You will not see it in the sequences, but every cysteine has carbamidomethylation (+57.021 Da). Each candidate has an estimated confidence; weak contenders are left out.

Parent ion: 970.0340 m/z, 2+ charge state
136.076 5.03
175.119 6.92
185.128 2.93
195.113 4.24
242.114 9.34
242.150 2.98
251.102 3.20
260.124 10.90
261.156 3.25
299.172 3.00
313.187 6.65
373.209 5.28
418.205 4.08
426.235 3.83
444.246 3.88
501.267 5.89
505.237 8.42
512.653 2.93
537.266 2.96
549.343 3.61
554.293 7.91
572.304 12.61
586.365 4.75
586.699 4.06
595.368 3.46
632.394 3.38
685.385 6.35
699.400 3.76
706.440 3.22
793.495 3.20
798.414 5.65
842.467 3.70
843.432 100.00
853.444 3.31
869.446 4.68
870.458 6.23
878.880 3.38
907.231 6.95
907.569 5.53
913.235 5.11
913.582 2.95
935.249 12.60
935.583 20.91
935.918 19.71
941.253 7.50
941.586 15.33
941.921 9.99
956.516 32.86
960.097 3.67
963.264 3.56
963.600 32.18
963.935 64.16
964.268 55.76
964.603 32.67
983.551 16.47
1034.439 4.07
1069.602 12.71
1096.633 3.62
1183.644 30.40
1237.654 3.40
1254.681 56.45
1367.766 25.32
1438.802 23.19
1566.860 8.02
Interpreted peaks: y(1) +R (175.119) | y(4) +GGE (418.205) | y(5) +S (505.237) | y(8) +PQL (843.432) | y(9) +L (956.516) | y(10) +L (1069.602) | y(11) +N (1183.644) | y(12) +A (1254.681) | y(13) +I (1367.766) | y(14) +A (1438.802) | y(15) +Q (1566.860) | b(3) +TSA (260.124) | b(4) +L (373.209) | b(5) +Q (501.267) | b(6) +A (572.304) | b(7) +I (685.385) | b(10) +ANL (983.551) | b(11) +L (1096.633) | y(12)-NH3 (1237.654) | b(3)-H2O (242.114) | b(6)-H2O (554.293) | b(9)-NH3 (853.444) | int(AL) (185.128) | int(LQ) (242.150) | int(IAN) (299.172) | int(ALQ) (313.187) | int(PQLS) (426.235)
Putative peptide: TSALQAIANLLPQLSGGER, 99%
Elemental formula: C83H143N25O28; Precursor error: +0.0 ppm; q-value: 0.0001; Organism: Synechocystis sp.; Neutral mass: 1938.053 Da; Order not shown by the fragments: T1-A3, P12-L14, G16-E18

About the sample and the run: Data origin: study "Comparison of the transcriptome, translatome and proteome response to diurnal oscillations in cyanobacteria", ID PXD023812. The sample material stems from Synechocystis sp. PCC 6803 substr. GT-I. Conditions of this sample: strain: PCC 6803 substrain GT-I; material: cells; medium: BG-11; setting: turbidostat photobioreactor, artificial day-night light regime, 7% CO2. Digestion of the proteins employed trypsin. Instrument and fragmentation method: Q Exactive HF, HCD.